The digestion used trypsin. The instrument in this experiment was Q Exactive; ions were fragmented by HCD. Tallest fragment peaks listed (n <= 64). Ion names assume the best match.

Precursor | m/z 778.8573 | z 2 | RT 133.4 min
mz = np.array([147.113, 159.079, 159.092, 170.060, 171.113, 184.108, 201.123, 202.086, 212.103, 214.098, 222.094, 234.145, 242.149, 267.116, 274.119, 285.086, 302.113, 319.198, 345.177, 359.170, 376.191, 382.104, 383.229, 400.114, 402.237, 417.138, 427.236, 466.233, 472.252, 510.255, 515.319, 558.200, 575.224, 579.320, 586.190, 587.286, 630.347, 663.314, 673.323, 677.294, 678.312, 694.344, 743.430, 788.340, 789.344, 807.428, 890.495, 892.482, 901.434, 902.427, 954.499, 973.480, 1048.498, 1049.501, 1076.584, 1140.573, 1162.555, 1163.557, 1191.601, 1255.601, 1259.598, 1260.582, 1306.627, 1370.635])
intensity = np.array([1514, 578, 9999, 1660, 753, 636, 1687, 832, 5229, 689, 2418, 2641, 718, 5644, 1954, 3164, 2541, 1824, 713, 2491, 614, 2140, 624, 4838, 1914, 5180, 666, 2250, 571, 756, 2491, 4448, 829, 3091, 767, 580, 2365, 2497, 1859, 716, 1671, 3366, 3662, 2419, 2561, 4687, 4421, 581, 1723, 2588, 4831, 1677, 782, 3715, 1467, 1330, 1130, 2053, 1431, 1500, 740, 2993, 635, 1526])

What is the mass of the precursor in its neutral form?
The value is 1555.700 Da, the product of (m/z − 1.00728) and 2.

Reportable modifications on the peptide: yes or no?
Yep: oxidation on M9.

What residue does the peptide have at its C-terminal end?
That is lysine (K).

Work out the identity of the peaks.
147.113 = y1 +K; 319.198 = y3 +TA; 466.233 = y4 +M(ox); 579.320 = y5 +I; 694.344 = y6 +D; 807.428 = y7 +I; 954.499 = y8 +F; 1140.573 = y9 +W; 1255.601 = y10 +D; 1370.635 = y11 +D; 302.113 = b2 +WD; 417.138 = b3 +D; 201.123 = y2-17; 402.237 = y4-64; 515.319 = y5-64; 630.347 = y6-64; 743.430 = y7-64; 890.495 = y8-64; 1076.584 = y9-64; 1191.601 = y10-64; 1306.627 = y11-64; 274.119 = a2; 159.092 = imm. W

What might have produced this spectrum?
WDDWFIDIM(ox)TAK (prob. 0.99)

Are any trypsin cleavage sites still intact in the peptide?
There are none.

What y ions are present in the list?
y1, y3, y4, y5, y6, y7, y8, y9, y10 and y11.

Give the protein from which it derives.
Isocitrate dehydrogenase (NAD(+)) (MMINT_05170, R9T4M9, Methanomassiliicoccus intestinalis), residues 245 to 256.

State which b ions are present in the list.
b2 and b3.